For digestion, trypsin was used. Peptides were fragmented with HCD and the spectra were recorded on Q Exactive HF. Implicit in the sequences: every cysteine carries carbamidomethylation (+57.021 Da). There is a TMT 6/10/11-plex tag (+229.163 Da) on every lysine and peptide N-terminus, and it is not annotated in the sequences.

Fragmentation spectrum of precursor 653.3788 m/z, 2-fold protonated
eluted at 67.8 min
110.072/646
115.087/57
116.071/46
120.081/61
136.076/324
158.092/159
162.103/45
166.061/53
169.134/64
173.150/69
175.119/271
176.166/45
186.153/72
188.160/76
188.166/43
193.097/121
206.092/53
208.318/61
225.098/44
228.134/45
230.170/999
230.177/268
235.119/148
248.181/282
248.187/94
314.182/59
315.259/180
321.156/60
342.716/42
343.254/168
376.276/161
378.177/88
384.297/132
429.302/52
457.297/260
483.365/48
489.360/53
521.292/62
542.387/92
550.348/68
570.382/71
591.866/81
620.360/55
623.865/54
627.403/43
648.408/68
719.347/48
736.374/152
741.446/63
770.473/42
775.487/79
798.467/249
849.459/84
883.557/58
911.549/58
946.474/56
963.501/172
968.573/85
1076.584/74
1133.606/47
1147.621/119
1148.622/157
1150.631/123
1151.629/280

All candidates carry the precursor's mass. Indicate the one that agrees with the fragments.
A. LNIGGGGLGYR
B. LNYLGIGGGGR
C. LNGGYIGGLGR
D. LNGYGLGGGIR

The answer is A. b and y ions that find a matching peak: 12 for A, 6 for B, 5 for C and 5 for D.

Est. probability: 0.99
Matched peaks:
  136.08 immonium Y
  158.09 y1-17
  175.12 y1
  228.13 int. IGG
  230.17 intact tag
  315.26 a1
  321.16 y2-17
  343.25 b1
  378.18 y3-17
  429.30 a2
  457.30 b2
  542.39 a3
  570.38 b3
  627.40 b4
  719.35 y8-17
  736.37 y8
  741.45 b6
  770.47 a7
  798.47 b7
  849.46 y9
  883.56 a8
  911.55 b8
  946.47 y10-17
  963.50 y10
  968.57 b9